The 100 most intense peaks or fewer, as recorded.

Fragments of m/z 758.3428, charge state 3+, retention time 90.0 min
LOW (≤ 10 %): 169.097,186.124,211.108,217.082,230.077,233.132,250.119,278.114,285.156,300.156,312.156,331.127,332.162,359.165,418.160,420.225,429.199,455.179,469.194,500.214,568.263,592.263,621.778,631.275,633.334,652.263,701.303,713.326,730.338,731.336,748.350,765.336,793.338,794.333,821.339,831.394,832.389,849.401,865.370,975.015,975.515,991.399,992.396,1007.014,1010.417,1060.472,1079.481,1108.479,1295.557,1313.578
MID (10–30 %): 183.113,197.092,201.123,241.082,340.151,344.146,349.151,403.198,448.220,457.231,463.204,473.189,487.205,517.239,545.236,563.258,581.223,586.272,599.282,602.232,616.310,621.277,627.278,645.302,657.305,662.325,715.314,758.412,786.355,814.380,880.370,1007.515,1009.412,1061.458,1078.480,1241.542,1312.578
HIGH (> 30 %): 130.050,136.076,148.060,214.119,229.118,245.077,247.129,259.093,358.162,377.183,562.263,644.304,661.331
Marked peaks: 148.060 [y1 +E] | 247.129 [y2 +V] | 214.119 [b2 +VN] | 377.183 [b3 +Y] | 448.220 [b4 +A] | 562.263 [b5 +N] | 661.331 [b6 +V] | 1078.480 [b10] | 1241.542 [b11 +Y] | 1312.578 [b12 +A] | 130.050 [y1-H2O] | 229.118 [y2-H2O] | 358.162 [y3-H2O] | 487.205 [y4-H2O] | 586.272 [y5-H2O] | 715.314 [y6-H2O] | 197.092 [b2-NH3] | 545.236 [b5-NH3] | 644.304 [b6-NH3] | 731.336 [b7-NH3] | 831.394 [b8-H2O] | 1060.472 [b10-H2O] | 1061.458 [b10-NH3] | 1295.557 [b12-NH3] | 186.124 [a2] | 420.225 [a4] | 633.334 [a6] | 217.082 [int TN[Deamidated]] | 230.077 [int N[Deamidated]N] | 241.082 [int EE-H2O] | 245.077 [int DE] | 250.119 [int NY-CO] | 259.093 [int EE] | 278.114 [int NY] | 285.156 [int ANV] | 300.156 [int ALD] | 331.127 [int TN[Deamidated]N] | 344.146 [int DEV] | 349.151 [int NYA] | 418.160 [int STN[Deamidated]N] | 429.199 [int ALDE] | 457.231 [int LDEV] | 473.189 [int DEVE] | 136.076 [immonium Y] | 359.165 [y3-H2O M+1] | 645.302 [b6-NH3 M+1] | 1079.481 [b10 M+1] | 1313.578 [b12 M+1]
Putative peptide: VNYANVSTN[Deamidated]NYALDEVEEVE
Match confidence: toss-up
Runners-up: VNYANVSTNN[Deamidated]YALDEVEEVE - toss-up
Too few site-determining ions to place the modification firmly.
Precursor neutral mass: 2272.007 Da

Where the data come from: The biological material was derived from Lathyrus oleraceus. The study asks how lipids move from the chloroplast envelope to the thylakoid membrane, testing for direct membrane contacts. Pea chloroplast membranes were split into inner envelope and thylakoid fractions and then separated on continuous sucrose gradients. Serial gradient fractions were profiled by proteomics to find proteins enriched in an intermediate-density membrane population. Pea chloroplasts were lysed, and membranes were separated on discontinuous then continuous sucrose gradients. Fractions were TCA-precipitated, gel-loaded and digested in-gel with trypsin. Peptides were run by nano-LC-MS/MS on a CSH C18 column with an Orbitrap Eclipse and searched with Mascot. Sample conditions: material: chloroplast membrane fraction; extract: sucrose gradient membrane fraction, in-gel tryptic digest. Proteins were proteolysed with trypsin. For these measurements the instrument was Orbitrap Eclipse.